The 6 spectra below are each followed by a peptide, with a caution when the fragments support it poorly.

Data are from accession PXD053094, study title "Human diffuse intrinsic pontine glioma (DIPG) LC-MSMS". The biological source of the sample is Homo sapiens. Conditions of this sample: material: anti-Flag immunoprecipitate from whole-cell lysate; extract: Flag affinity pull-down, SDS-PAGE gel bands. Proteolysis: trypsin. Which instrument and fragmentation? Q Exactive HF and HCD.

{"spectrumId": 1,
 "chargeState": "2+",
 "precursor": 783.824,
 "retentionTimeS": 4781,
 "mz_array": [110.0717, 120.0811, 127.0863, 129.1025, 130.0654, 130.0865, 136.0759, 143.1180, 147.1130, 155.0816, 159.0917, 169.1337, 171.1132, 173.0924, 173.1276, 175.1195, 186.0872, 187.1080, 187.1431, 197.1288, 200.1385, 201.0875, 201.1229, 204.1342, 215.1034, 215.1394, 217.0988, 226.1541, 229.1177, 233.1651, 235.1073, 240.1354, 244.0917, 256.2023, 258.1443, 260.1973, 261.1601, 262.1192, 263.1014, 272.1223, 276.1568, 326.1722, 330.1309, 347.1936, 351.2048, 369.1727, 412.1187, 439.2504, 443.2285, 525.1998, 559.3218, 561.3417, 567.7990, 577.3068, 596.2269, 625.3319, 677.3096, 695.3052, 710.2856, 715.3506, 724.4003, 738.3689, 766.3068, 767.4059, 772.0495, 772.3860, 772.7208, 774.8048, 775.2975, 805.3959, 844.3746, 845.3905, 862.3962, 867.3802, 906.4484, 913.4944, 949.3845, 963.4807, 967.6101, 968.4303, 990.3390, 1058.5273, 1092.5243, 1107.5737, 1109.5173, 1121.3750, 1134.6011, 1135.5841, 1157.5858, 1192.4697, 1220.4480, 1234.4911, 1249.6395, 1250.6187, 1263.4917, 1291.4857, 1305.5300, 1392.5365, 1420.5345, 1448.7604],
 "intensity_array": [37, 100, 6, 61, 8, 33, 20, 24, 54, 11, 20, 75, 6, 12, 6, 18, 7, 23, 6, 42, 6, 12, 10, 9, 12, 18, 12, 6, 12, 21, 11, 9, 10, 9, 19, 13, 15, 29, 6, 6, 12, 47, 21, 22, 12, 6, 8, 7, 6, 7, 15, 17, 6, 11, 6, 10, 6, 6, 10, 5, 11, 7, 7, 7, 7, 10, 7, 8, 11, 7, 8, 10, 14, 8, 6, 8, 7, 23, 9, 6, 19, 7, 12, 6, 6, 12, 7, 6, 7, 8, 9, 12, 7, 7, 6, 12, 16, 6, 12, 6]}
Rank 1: FNADEFEDMVAEK plus a sodium ion in place of a proton (+21.982 Da), site not determined
Reliability: highly likely
Fragment matches: 120.0811 is F immonium; 129.1025 is y1-H2O; 130.0865 is y1-NH3; 147.1130 is y1; 258.1443 is y2-H2O; 262.1192 is b2; 276.1568 is y2; 347.1936 is y3; 577.3068 is y5; 710.2856 is y12++; 774.8048 is p-H2O++; 775.2975 is p-NH3++; 968.4303 is y8; 990.3390 is b8; 1121.3750 is b9; 1220.4480 is b10; 1234.4911 is y10; 1263.4917 is a11; 1291.4857 is b11; 1305.5300 is y11; 1392.5365 is a12; 1420.5345 is b12

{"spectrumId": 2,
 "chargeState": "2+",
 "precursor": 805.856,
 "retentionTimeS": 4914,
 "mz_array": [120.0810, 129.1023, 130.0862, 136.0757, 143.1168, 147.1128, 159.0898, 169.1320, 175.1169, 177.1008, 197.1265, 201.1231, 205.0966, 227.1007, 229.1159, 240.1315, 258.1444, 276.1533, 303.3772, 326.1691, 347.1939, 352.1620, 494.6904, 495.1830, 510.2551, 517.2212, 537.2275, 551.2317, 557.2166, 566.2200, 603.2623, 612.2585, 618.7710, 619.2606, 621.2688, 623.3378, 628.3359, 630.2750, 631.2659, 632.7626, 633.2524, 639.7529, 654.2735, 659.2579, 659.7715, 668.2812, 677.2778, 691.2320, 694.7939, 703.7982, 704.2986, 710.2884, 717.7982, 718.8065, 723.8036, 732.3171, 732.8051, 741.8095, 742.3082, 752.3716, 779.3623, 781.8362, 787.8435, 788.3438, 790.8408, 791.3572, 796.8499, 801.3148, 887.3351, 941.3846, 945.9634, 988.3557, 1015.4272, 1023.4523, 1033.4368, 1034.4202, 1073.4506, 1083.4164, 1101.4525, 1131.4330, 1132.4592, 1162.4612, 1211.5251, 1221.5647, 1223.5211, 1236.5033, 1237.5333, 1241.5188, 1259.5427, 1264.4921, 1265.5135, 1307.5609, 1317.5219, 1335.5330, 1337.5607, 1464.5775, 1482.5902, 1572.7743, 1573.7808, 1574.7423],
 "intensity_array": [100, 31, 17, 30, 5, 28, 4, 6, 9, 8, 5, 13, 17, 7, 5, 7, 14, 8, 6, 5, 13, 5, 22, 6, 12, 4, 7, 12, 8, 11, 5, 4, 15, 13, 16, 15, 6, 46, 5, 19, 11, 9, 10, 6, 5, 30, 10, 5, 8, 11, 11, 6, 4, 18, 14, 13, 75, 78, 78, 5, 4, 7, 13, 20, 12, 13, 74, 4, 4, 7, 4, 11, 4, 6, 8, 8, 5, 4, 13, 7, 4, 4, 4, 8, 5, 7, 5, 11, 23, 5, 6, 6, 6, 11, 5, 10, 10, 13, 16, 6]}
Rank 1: FGFPEGSVELYAEK and a calcium ion in place of two protons (+37.947 Da), position not fixed by the fragments
Reliability: highly likely
Fragment matches: 120.0810 is F immonium; 129.1023 is y1-H2O; 130.0862 is y1-NH3; 136.0757 is Y immonium; 147.1128 is y1; 177.1008 is a2; 205.0966 is b2; 227.1007 is int PE; 258.1444 is y2-H2O; 276.1533 is y2; 347.1939 is y3; 352.1620 is b3; 510.2551 is y4; 517.2212 is y9++; 621.2688 is y11-H2O++; 623.3378 is y5; 630.2750 is y11++; 694.7939 is y12-H2O++; 703.7982 is y12++; 704.2986 is b7-H2O; 723.8036 is y13-NH3++; 732.3171 is y13++; 796.8499 is p-H2O++; 988.3557 is b9; 1015.4272 is y9-H2O; 1033.4368 is y9; 1073.4506 is a10; 1101.4525 is b10; 1241.5188 is y11-H2O; 1259.5427 is y11; 1264.4921 is b11; 1307.5609 is a12; 1317.5219 is b12-H2O; 1335.5330 is b12; 1464.5775 is b13

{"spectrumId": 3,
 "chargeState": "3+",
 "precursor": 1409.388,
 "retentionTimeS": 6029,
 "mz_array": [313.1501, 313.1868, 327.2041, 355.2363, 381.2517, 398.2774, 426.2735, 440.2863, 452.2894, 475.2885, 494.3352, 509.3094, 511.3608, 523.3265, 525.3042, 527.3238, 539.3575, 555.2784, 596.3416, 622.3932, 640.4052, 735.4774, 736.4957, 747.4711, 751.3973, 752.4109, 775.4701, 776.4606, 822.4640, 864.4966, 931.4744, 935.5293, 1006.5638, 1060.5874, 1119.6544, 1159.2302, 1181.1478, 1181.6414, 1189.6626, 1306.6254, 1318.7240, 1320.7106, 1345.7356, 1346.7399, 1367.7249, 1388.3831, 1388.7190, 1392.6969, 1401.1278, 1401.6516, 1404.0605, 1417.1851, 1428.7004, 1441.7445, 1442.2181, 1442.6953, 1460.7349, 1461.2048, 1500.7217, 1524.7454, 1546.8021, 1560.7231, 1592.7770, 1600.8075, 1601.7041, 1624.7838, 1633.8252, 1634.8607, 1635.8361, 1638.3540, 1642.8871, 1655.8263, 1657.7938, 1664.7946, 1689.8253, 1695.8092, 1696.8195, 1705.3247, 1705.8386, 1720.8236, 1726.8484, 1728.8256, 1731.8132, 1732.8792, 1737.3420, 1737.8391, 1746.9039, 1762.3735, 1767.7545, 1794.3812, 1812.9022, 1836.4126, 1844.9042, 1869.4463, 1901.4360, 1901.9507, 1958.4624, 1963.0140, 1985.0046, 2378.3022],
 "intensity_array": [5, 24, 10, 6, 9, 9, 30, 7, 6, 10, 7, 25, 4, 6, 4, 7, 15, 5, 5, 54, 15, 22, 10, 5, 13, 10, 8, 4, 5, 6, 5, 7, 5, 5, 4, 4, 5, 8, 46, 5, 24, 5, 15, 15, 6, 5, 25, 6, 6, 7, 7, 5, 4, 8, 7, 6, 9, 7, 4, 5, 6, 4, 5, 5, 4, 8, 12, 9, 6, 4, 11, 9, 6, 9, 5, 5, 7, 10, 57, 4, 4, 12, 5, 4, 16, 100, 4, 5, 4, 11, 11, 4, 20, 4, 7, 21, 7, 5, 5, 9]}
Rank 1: AVAALLTIPEAEKSPLMSEFQSQISSNPELAAIFESIQK and a potassium ion in place of a proton (+37.956 Da), position not fixed by the fragments
Reliability: about even
Fragment matches: 313.1868 is b4; 355.2363 is int VAAL; 398.2774 is a5; 426.2735 is b5; 475.2885 is y4; 511.3608 is a6; 539.3575 is b6; 622.3932 is b7-H2O; 640.4052 is b7; 735.4774 is b8-H2O; 751.3973 is y6; 864.4966 is y7; 935.5293 is y8; 1006.5638 is y9; 1119.6544 is y10; 1345.7356 is b13; 1346.7399 is b13 M+1; 1388.7190 is y25-H2O++; 1441.7445 is y13-H2O; 1546.8021 is y14; 1633.8252 is y15; 1642.8871 is b16; 1728.8256 is y31-NH3++; 1737.3420 is y31++; 1746.9039 is y16

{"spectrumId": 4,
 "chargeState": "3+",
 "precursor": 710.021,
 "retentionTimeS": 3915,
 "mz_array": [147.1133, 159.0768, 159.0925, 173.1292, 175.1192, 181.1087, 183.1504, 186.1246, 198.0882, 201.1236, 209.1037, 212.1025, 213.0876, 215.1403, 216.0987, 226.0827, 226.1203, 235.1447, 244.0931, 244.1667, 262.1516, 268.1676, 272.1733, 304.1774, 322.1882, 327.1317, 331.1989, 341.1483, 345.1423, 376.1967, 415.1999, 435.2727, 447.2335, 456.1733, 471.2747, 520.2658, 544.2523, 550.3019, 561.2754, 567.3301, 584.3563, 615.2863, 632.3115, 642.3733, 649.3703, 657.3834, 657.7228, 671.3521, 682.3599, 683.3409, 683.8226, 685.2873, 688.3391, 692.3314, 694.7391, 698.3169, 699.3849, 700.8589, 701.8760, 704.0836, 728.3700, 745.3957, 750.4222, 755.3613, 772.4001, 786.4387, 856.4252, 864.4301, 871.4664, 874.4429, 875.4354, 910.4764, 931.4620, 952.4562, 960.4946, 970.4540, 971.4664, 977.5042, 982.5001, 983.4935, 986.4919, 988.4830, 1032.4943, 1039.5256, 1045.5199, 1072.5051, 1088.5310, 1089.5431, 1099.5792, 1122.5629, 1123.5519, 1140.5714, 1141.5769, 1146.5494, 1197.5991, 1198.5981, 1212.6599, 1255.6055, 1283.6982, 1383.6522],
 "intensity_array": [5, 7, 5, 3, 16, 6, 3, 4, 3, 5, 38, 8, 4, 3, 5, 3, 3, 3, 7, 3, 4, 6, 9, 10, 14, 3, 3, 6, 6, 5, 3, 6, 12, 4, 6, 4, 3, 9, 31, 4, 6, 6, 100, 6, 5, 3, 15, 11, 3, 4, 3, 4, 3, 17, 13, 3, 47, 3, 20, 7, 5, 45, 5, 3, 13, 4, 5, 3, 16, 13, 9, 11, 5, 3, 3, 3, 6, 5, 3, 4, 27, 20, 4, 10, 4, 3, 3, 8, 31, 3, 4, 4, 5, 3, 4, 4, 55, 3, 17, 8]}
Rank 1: [+57.0215]-KVWLDPNETNEIANANSR
Reliability: highly likely
Chemical formula: C90H142N28O32
Residues the ladder does not order: V2-W3, P6-N7
Fragment matches: 159.0925 is W immonium; 175.1192 is y1; 186.1246 is b1; 198.0882 is int TN-H2O; 212.1025 is int PN; 213.0876 is int DP; 216.0987 is int TN; 226.0827 is int NE-H2O; 244.0931 is int NE; 262.1516 is y2; 268.1676 is b2-NH3; 327.1317 is int DPN; 341.1483 is int PNE; 345.1423 is int NET; 376.1967 is y3; 415.1999 is int WLD; 447.2335 is y4; 456.1733 is int DPNE; 471.2747 is b3; 520.2658 is b8++; 544.2523 is y5-NH3; 561.2754 is y5; 567.3301 is b4-NH3; 584.3563 is b4; 615.2863 is y6-NH3; 632.3115 is y6; 682.3599 is b5-NH3; 683.8226 is b11-NH3++; 692.3314 is b11++; 699.3849 is b5; 728.3700 is y7-NH3; 745.3957 is y7; 856.4252 is y8-H2O; 874.4429 is y8; 910.4764 is b7; 971.4664 is y9-NH3; 988.4830 is y9; 1039.5256 is b8; 1072.5051 is y10-NH3; 1089.5431 is y10; 1122.5629 is b9-H2O; 1123.5519 is b9-NH3; 1140.5714 is b9; 1141.5769 is b9 M+1; 1383.6522 is b11

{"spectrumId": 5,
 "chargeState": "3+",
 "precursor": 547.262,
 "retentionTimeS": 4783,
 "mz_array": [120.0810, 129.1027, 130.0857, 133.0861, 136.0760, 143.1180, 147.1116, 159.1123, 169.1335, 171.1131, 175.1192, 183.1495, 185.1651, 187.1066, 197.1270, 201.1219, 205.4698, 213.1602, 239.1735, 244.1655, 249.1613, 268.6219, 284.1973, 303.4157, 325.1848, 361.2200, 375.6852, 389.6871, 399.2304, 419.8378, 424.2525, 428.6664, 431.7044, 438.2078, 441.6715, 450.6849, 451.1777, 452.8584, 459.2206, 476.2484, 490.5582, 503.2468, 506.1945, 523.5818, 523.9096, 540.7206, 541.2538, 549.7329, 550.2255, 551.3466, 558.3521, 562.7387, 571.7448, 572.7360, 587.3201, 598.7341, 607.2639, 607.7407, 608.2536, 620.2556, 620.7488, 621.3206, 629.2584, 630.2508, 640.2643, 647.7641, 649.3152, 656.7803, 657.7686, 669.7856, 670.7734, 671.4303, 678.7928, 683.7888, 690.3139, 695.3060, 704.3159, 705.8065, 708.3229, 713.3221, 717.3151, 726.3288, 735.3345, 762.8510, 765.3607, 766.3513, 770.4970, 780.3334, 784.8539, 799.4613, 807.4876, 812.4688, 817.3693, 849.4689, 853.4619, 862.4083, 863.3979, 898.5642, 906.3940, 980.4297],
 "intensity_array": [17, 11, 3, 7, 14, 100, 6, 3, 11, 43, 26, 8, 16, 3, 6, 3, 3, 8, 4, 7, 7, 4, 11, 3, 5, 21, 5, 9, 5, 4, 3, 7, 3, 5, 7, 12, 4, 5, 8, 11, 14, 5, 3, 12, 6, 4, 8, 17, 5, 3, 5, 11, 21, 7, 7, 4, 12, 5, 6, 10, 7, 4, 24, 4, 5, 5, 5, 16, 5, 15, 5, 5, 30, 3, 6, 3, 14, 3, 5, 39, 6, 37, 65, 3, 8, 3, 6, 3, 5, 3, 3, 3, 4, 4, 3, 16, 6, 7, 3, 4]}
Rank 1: AVLVDLEPGTMDSVR, carrying a calcium ion in place of two protons (+37.947 Da) at an undetermined site
Reliability: highly likely
Fragment matches: 143.1180 is a2; 159.1123 is int SV-CO; 171.1131 is b2; 175.1192 is y1; 185.1651 is int VL-CO; 187.1066 is int SV; 213.1602 is int VL; 284.1973 is b3; 361.2200 is y3; 431.7044 is y8++; 459.2206 is y4-NH3; 476.2484 is y4; 490.5582 is y13+++; 523.5818 is y14+++; 541.2538 is p-H2O+++; 620.2556 is y11-H2O++; 620.7488 is y11-NH3++; 629.2584 is y11++; 669.7856 is y12-H2O++; 678.7928 is y12++; 726.3288 is y13-H2O++; 735.3345 is y13++; 765.3607 is y7; 862.4083 is y8

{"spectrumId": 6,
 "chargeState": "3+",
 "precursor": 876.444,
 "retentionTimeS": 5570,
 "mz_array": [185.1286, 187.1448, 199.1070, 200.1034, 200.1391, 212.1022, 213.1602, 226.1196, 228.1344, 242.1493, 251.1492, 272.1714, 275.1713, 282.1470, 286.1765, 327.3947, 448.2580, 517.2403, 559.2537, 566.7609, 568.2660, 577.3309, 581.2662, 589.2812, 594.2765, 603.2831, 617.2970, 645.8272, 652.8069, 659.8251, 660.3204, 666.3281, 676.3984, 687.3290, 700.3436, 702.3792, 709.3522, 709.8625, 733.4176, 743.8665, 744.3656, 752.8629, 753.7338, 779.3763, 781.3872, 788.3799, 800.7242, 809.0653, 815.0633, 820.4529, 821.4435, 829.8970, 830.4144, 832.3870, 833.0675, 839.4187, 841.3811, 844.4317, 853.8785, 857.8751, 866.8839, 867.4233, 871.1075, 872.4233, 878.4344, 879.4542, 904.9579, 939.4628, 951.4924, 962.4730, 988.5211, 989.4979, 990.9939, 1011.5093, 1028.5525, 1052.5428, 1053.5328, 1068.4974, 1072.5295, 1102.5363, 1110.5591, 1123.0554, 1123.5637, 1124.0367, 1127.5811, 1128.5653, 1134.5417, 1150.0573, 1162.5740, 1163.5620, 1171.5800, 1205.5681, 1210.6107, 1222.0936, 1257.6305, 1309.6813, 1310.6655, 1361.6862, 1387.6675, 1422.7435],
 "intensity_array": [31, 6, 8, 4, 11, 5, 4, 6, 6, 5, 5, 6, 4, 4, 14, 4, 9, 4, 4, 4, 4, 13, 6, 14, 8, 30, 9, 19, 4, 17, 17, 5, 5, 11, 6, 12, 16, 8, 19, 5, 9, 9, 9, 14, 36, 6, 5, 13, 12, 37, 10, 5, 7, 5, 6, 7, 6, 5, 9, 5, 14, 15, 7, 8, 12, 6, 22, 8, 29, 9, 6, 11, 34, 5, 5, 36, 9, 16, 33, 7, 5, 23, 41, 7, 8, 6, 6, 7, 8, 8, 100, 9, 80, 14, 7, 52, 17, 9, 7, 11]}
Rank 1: LATPTYGDLNHLVSATMSGVTTSLR, carrying a sodium ion in place of a proton (+21.982 Da) at an undetermined site
Reliability: highly likely
Fragment matches: 185.1286 is b2; 199.1070 is int TP; 200.1391 is int LN-CO; 213.1602 is int LV; 228.1344 is int LN; 251.1492 is int HL; 286.1765 is b3; 577.3309 is y5; 594.2765 is b11-H2O++; 603.2831 is b11++; 659.8251 is b12++; 676.3984 is y6; 700.3436 is b13-H2O++; 709.3522 is b13++; 733.4176 is y7; 743.8665 is b14-H2O++; 744.3656 is b14-NH3++; 752.8629 is b14++; 779.3763 is b15-H2O++; 781.3872 is y22+++; 788.3799 is b15++; 815.0633 is y23+++; 820.4529 is y8; 829.8970 is b16-H2O++; 830.4144 is b16-NH3++; 841.3811 is b8; 951.4924 is y9; 962.4730 is y18++; 990.9939 is y19++; 1052.5428 is y10; 1068.4974 is b10; 1072.5295 is y20++; 1123.0554 is y21++; 1123.5637 is y11; 1162.5740 is y22-H2O++; 1171.5800 is y22++; 1205.5681 is b11; 1210.6107 is y12; 1222.0936 is y23++; 1257.6305 is y24++; 1309.6813 is y13; 1422.7435 is y14